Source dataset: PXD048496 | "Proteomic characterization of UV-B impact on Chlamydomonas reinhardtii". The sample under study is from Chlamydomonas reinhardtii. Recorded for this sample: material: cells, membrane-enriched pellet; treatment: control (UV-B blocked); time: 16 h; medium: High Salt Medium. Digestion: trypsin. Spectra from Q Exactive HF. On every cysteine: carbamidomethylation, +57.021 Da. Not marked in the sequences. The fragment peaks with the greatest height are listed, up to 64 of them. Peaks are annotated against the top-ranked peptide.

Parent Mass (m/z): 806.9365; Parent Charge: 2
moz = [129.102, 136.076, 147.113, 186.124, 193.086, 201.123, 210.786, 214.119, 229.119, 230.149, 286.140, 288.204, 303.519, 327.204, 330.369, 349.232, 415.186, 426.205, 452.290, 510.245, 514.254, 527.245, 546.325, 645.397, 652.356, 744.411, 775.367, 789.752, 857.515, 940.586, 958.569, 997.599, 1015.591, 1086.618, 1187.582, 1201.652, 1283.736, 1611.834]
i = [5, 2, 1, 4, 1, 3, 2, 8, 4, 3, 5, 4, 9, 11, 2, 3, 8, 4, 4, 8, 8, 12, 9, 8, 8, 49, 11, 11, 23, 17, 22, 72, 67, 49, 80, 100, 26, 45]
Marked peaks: y8 857.515, y9 +T 958.569, y10 +G 1015.591, y11 +A 1086.618, y12 +D 1201.652, b5 527.245, LNV internal 327.204
Ranking:
- (pyro)-QATKDAGTISGLNVVR (0.90)
Modifications: cyclisation to pyroglutamate on the N-terminus
Intensity explained: 40%
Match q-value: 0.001
Precursor neutral mass: 1611.858 Da
Order not shown by the fragments: Q1-K4, I9-R16